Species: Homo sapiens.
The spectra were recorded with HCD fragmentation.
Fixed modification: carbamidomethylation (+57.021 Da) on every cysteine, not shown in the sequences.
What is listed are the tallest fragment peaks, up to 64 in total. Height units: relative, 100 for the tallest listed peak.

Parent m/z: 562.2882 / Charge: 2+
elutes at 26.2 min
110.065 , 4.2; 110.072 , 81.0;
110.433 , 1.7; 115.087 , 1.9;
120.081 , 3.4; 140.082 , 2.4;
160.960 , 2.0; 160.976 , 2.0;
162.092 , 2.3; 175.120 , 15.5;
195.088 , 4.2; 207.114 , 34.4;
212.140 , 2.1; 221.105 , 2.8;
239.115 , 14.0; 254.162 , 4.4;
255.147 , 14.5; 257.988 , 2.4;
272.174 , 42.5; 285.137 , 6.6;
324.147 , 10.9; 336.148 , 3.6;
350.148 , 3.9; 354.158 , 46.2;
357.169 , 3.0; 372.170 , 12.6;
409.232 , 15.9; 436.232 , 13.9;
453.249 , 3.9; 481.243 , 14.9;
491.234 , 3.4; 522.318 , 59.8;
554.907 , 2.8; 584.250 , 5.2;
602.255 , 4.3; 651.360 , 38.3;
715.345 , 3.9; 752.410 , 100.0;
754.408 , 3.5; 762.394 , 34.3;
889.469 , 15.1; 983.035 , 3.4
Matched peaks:
imm(H) 110.072
imm(F) 120.081
y1 175.120
a2 207.114
int(HT-H2O) 221.105
int(HT) 239.115
y2-H2O 254.162
y2-NH3 255.147
y2 272.174
int(FH) 285.137
b3-H2O 354.158
b3 372.170
y3 409.232
y7-H2O^2+ 436.232
int(HTEL) 481.243
y4 522.318
b5-H2O 584.250
b5 602.255
y5 651.360
b6 715.345
y6 752.410
y7 889.469
Possible peptides:
#1 SFHTELHPR (0.99)
Modifications: none | Chemical formula: C50H74N16O14 | Taxon: Homo sapiens